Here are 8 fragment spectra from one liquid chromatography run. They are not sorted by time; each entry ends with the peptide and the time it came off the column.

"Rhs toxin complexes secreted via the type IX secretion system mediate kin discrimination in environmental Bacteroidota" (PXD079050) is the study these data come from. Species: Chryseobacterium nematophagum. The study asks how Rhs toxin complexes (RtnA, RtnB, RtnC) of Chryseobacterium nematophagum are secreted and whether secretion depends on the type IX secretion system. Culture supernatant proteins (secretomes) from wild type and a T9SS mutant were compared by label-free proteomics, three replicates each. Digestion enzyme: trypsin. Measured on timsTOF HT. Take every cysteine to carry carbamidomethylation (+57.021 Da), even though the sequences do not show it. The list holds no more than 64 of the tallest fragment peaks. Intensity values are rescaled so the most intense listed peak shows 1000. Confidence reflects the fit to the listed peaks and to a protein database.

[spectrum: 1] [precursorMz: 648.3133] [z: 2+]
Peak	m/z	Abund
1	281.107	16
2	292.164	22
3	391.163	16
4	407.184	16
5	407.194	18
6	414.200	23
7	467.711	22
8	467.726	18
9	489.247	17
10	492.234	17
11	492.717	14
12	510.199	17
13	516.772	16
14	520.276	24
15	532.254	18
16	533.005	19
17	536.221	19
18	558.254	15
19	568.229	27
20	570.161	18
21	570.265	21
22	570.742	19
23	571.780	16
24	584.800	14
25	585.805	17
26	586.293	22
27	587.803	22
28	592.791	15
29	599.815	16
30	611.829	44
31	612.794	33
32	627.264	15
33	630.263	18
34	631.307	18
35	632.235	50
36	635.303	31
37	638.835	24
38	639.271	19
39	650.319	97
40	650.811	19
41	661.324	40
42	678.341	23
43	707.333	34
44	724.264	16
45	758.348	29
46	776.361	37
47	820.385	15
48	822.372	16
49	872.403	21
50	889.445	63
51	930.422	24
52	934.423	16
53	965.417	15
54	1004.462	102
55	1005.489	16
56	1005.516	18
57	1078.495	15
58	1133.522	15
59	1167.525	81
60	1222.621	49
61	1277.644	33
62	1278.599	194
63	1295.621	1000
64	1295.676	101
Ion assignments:
- 661.324: y_6
- 776.361: y_7 +D
- 889.445: y_8 +I
- 1004.462: y_9 +D
- 1167.525: y_10 +Y
- 292.164: b_2 +KY
- 407.194: b_3 +D
- 520.276: b_4 +I
- 635.303: b_5 +D
- 820.385: b_7 +AN
- 934.423: b_8 +N
- 467.711: b_8++
- 758.348: y_7-H2O
- 872.403: y_8-NH3
- 1295.621: precursor
Match: KYDIDANNQSK
Assignment confidence: high, 99%
Other contenders: none
RT: 18.7 min

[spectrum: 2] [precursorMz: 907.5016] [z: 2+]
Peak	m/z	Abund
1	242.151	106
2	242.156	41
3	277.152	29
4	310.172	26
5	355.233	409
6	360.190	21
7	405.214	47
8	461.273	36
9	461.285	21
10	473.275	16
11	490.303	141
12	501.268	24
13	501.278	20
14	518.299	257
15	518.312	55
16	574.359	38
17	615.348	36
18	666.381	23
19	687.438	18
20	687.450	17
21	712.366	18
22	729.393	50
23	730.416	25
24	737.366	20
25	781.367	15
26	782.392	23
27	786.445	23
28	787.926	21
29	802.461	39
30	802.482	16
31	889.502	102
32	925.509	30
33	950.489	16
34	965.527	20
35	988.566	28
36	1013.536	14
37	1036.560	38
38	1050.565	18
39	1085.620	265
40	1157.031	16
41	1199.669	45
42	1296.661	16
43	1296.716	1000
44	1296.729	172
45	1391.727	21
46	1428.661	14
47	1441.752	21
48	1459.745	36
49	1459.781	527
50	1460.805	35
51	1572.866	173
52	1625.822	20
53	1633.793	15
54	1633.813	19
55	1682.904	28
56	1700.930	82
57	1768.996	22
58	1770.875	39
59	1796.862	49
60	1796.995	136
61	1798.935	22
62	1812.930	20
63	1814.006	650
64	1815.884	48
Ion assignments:
- 461.273: y_4
- 574.359: y_5 +L
- 687.438: y_6 +I
- 802.461: y_7 +D
- 889.502: y_8 +S
- 988.566: y_9 +V
- 1085.620: y_10 +P
- 1199.669: y_11 +N
- 1296.716: y_12 +P
- 1459.781: y_13 +Y
- 1572.866: y_14 +I
- 1700.930: y_15 +Q
- 242.151: b_2 +IQ
- 355.233: b_3 +I
- 518.299: b_4 +Y
- 615.348: b_5 +P
- 729.393: b_6 +N
- 925.509: b_8 +PV
- 1441.752: y_13-H2O
- 1682.904: y_15-H2O
- 501.268: b_4-NH3
- 712.366: b_6-NH3
- 490.303: a_4
- 1814.006: precursor
- 405.214: QIY internal
Match: IQIYPNPVSDILNVTK
Assignment confidence: high, 99%
Other contenders: none
RT: 59.7 min

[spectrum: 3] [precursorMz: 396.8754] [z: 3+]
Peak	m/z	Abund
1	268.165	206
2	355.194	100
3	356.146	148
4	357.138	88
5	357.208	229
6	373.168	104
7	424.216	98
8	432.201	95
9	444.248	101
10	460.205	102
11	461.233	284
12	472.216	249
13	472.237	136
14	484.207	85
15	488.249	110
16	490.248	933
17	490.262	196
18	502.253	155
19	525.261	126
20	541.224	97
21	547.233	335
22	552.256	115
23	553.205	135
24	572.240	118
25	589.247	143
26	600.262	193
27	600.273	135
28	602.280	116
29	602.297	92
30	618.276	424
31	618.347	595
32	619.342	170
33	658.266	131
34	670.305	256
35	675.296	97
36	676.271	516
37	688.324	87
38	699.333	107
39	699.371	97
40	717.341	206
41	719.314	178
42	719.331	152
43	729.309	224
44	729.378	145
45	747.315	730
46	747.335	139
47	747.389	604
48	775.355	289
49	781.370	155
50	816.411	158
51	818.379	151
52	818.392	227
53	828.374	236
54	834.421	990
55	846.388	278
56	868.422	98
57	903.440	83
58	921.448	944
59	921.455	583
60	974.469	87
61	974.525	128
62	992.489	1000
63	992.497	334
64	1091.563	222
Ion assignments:
- 490.248: y_4
- 618.347: y_5 +K
- 747.389: y_6 +E
- 834.421: y_7 +S
- 921.455: y_8 +S
- 461.233: y_8++
- 992.489: y_9 +A
- 1091.563: y_10 +V
- 268.165: b_3 +PVA
- 355.194: b_4 +S
- 699.371: b_7 +SEK
- 472.216: b_9++ +DE
- 357.208: y_3-H2O
- 472.237: y_4-H2O
- 729.378: y_6-H2O
- 816.411: y_7-H2O
- 903.440: y_8-H2O
- 974.469: y_9-H2O
- 424.216: b_5-H2O
- 460.205: SEKD internal
Match: PVASSEKDEVK
Assignment confidence: high, 99%
Other contenders: none
RT: 16.8 min

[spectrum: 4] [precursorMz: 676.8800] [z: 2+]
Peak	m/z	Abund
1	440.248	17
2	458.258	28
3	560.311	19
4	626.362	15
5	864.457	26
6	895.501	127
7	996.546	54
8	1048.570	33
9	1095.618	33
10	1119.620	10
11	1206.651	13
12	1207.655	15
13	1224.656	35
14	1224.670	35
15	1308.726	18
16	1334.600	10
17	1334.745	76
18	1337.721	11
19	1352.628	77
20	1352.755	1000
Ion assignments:
- 626.362: y_6
- 895.501: y_9 +PTA
- 996.546: y_10 +T
- 1095.618: y_11 +V
- 1224.656: y_12 +E
- 458.258: b_4
- 864.457: b_8
- 1048.570: b_10 +IA
- 1119.620: b_11 +A
- 560.311: b_11++
- 1206.651: b_12 +S
- 440.248: b_4-H2O
- 1352.755: precursor
- 1207.655: b_12 13C
Match: KEVTPTAHIAASK
Assignment confidence: high, 99%
Other contenders: none
RT: 27.3 min

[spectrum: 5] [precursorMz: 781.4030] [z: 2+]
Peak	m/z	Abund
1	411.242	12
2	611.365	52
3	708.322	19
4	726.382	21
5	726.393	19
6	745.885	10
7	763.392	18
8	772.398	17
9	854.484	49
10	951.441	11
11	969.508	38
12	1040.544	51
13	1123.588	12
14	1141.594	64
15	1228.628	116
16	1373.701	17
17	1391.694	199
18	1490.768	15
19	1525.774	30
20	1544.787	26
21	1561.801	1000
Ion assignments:
- 411.242: y_3 +HVR
- 611.365: y_5 +SL
- 726.393: y_6 +D
- 854.484: y_7 +K
- 969.508: y_8 +D
- 1040.544: y_9 +A
- 1141.594: y_10 +T
- 1228.628: y_11 +S
- 1391.694: y_12 +Y
- 1490.768: y_13 +V
- 745.885: y_13++
- 708.322: b_7
- 951.441: b_9 +KD
- 1123.588: y_10-H2O
- 1373.701: y_12-H2O
- 772.398: precursor-H2O++
- 1561.801: precursor
Match: AVYSTADKDSLHVR
Assignment confidence: high, 99%
Other contenders: none
RT: 27.9 min

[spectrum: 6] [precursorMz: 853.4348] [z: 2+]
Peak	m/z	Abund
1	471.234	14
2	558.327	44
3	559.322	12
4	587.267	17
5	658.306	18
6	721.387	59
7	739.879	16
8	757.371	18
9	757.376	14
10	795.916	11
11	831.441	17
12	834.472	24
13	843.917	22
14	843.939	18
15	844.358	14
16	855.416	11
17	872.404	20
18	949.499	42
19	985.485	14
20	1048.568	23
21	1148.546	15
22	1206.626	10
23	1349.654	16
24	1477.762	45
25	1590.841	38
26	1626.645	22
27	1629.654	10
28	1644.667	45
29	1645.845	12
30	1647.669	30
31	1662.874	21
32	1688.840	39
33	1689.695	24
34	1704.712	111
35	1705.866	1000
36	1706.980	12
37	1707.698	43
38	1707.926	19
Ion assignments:
- 558.327: y_5
- 721.387: y_6 +Y
- 834.472: y_7 +I
- 949.499: y_8 +D
- 1048.568: y_9 +V
- 1349.654: y_12 +N[Deamidated]DA
- 1477.762: y_13 +K
- 1590.841: y_14 +L
- 795.916: y_14++
- 587.267: b_5
- 658.306: b_6 +A
- 757.371: b_7 +V
- 872.404: b_8 +D
- 985.485: b_9 +I
- 1148.546: b_10 +Y
- 1705.866: precursor
Match: N[Deamidated]LKN[Deamidated]DAVDIYPSQVK
Assignment confidence: high, 99%
Other contenders: none
RT: 37.5 min

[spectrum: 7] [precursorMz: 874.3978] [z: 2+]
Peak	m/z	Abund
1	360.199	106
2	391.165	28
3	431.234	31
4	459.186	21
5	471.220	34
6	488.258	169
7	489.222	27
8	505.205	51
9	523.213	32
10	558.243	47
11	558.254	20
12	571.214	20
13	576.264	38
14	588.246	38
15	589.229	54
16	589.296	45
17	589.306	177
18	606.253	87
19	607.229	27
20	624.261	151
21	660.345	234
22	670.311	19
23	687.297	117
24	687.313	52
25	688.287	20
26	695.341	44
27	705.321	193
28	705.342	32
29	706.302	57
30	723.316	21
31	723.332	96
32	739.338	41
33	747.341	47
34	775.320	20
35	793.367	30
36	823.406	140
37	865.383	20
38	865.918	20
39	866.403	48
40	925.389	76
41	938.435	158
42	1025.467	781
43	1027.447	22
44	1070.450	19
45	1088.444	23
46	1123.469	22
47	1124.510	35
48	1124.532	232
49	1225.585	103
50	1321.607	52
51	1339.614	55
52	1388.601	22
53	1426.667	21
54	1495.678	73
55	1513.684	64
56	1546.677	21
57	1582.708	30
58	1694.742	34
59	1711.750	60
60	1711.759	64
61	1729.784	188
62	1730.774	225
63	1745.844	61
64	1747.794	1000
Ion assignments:
- 360.199: y_3 +ANR
- 431.234: y_4 +A
- 488.258: y_5 +G
- 589.306: y_6 +T
- 660.345: y_7 +A
- 823.406: y_8 +Y
- 938.435: y_9 +D
- 1025.467: y_10 +S
- 1124.532: y_11 +V
- 1225.585: y_12 +T
- 1339.614: y_13 +N
- 670.311: y_13++
- 1426.667: y_14 +S
- 1513.684: y_15 +S
- 523.213: b_5
- 624.261: b_6 +T
- 723.332: b_7 +V
- 925.389: b_9 +SD
- 1088.444: b_10 +Y
- 1388.601: b_14
- 1321.607: y_13-H2O
- 1495.678: y_15-H2O
- 1582.708: y_16-H2O
- 391.165: b_4-H2O
- 505.205: b_5-H2O
- 606.253: b_6-H2O
- 607.229: b_6-NH3
- 705.321: b_7-H2O
- 706.302: b_7-NH3
- 1070.450: b_10-H2O
- 695.341: a_7
- 865.383: precursor-H2O++
- 1747.794: precursor
Match: FSSSNTVSDYATGAANR
Assignment confidence: high, 99%
Other contenders: none
RT: 29.1 min

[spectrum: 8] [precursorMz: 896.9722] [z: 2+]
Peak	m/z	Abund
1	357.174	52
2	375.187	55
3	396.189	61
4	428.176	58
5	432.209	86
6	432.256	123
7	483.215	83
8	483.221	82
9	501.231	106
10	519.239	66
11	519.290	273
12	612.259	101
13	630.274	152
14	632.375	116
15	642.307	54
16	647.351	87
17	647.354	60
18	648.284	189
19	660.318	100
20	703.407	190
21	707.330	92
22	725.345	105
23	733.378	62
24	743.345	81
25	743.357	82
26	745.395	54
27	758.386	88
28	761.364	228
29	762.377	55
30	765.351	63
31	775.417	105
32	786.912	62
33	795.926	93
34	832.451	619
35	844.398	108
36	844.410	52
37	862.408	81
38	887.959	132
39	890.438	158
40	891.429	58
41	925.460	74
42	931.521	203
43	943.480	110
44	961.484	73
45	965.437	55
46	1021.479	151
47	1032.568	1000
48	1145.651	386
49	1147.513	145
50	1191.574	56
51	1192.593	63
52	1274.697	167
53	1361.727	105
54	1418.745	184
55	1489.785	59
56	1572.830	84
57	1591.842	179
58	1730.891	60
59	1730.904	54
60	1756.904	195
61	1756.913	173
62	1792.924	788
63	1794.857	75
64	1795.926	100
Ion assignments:
- 432.256: y_4
- 519.290: y_5 +S
- 632.375: y_6 +L
- 703.407: y_7 +A
- 832.451: y_8 +E
- 931.521: y_9 +V
- 1032.568: y_10 +T
- 1145.651: y_11 +I
- 1274.697: y_12 +E
- 1361.727: y_13 +S
- 1418.745: y_14 +G
- 1489.785: y_15 +A
- 745.395: y_15++
- 795.926: y_16++ +T
- 375.187: b_4
- 432.209: b_5 +G
- 519.239: b_6 +S
- 648.284: b_7 +E
- 761.364: b_8 +I
- 862.408: b_9 +T
- 961.484: b_10 +V
- 1572.830: y_16-H2O
- 786.912: y_16-H2O++
- 357.174: b_4-H2O
- 501.231: b_6-H2O
- 630.274: b_7-H2O
- 743.357: b_8-H2O
- 844.410: b_9-H2O
- 943.480: b_10-H2O
- 733.378: a_8
- 887.959: precursor-H2O++
- 1792.924: precursor
Match: TTTAGSEITVEALSSVAR
Assignment confidence: high, 99%
Other contenders: none
RT: 45.7 min